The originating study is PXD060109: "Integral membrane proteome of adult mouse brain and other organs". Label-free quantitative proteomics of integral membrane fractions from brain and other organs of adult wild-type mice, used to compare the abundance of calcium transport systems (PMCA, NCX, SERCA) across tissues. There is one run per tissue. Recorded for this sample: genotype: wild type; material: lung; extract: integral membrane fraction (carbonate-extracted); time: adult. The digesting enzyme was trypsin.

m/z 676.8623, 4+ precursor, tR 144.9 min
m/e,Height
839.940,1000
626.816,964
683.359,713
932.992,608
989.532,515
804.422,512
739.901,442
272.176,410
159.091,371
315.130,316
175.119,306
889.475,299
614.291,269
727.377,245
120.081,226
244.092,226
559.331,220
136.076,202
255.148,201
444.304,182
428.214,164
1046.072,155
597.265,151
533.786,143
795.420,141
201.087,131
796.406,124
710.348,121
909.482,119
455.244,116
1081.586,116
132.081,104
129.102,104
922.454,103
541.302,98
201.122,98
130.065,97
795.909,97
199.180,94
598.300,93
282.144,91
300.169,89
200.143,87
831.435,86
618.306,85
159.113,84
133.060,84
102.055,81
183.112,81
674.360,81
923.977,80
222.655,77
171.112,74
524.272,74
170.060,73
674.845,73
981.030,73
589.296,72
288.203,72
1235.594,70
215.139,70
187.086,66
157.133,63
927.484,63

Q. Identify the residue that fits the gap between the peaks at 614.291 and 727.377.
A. The gap amounts to 113.086; the matching residue is leucine or isoleucine (L/I) at residue mass 113.084.

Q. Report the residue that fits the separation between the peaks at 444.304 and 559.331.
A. The step is 115.027; aspartate (D) has residue mass 115.027 and matches it.

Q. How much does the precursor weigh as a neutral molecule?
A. 2703.420 Da, i.e. (m/z − 1.00728) × 4.

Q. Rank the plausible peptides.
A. WLDQAILSVAEILGETYKDDIRR, 0.99

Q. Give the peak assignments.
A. immonium E = 102.055, immonium Y = 136.076, immonium W = 159.091, VA internal = 171.112, y1 = 175.119, LS-H2O internal = 183.112, AE internal = 201.087, LS internal = 201.122, y3++ = 222.655, DQ internal = 244.092, a2 = 272.176, b2 = 300.169, DQA internal = 315.130, LDQA internal = 428.214, y3 = 444.304, y8++ = 533.786, y4 = 559.331, y9-H2O++ = 589.296, b5-NH3 = 597.265, y9++ = 598.300, b5 = 614.291, y10-NH3++ = 618.306, y10++ = 626.816, y5 = 674.360, y11-NH3++ = 674.845, y11++ = 683.359, b6-NH3 = 710.348, b6 = 727.377, y12++ = 739.901, y13-H2O++ = 795.420, y13-NH3++ = 795.909, y13-NH3++ 13C = 796.406, y13++ = 804.422, y14-NH3++ = 831.435, y14++ = 839.940, y15++ = 889.475, b8-H2O = 909.482, y16-H2O++ = 923.977, b8 = 927.484, y16++ = 932.992, y17-NH3++ = 981.030, y17++ = 989.532, y18++ = 1046.072, y19++ = 1081.586, y10-NH3 = 1235.594

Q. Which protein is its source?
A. Exocyst complex component 3-like protein 4 (Exoc3l4, Q6DIA2), residues 626 to 648.